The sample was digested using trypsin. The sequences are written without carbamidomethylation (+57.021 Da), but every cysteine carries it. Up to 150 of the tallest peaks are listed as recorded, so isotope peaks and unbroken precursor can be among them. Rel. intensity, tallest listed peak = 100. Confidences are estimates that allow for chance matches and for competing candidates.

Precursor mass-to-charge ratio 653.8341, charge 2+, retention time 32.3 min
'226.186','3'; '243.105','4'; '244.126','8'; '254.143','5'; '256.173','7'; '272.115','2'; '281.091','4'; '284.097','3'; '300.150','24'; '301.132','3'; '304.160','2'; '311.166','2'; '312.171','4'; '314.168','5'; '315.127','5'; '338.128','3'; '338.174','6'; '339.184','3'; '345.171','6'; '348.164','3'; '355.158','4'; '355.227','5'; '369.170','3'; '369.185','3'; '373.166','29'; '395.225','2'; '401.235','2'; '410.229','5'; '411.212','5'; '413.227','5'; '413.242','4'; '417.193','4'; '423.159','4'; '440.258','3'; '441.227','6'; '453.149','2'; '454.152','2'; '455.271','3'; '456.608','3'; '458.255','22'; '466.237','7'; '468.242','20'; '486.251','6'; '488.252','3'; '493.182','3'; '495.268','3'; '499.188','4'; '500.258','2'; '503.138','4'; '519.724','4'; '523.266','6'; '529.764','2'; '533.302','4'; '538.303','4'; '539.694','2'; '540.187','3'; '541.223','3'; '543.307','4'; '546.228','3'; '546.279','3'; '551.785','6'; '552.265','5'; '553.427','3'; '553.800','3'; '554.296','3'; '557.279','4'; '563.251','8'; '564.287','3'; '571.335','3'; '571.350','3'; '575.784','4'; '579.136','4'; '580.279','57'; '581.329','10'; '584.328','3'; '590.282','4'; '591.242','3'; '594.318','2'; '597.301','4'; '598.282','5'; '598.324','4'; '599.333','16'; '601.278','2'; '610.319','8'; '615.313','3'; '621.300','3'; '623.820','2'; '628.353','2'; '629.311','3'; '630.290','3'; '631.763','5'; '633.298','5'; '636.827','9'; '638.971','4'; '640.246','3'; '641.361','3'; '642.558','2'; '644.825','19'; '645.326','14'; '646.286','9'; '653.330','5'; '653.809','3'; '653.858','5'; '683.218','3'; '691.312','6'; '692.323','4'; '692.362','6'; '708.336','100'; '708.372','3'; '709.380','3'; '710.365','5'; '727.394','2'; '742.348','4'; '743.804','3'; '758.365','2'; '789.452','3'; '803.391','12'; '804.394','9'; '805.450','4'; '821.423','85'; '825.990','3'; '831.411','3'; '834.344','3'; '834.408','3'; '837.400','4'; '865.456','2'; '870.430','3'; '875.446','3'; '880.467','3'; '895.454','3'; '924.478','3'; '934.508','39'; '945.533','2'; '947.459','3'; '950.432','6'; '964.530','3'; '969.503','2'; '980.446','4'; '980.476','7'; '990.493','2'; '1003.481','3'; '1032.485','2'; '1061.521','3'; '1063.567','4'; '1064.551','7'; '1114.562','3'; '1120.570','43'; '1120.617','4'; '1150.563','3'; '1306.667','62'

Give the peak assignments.
243.105: internal QN, 244.126: b3, 300.150: internal GEL, 338.174: y2, 345.171: a4, 355.158: b4-18, 373.166: b4, 411.212: y6^2, 458.255: a5, 466.237: y3, 468.242: b5-18, 486.251: b5, 523.266: y8-18^2, 551.785: y9-18^2, 552.265: y9-17^2, 563.251: y4-17, 580.279: y4, 581.329: b6-18, 599.333: b6, 610.319: y10^2, 644.825: precursor-18^2, 645.326: precursor-18^2 iso1, 691.312: y5-17, 708.336: y5, 710.365: b7-17, 727.394: b7, 821.423: y6, 934.508: y7, 969.503: b9, 1120.570: y9, 1306.667: precursor

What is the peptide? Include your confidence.
SVGELLQNQYR
Match probability: 0.99
Also possible: none

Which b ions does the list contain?
b3, b4, b5, b6, b7 and b9.

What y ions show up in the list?
y2, y3, y4, y5, y6, y7, y9 and y10.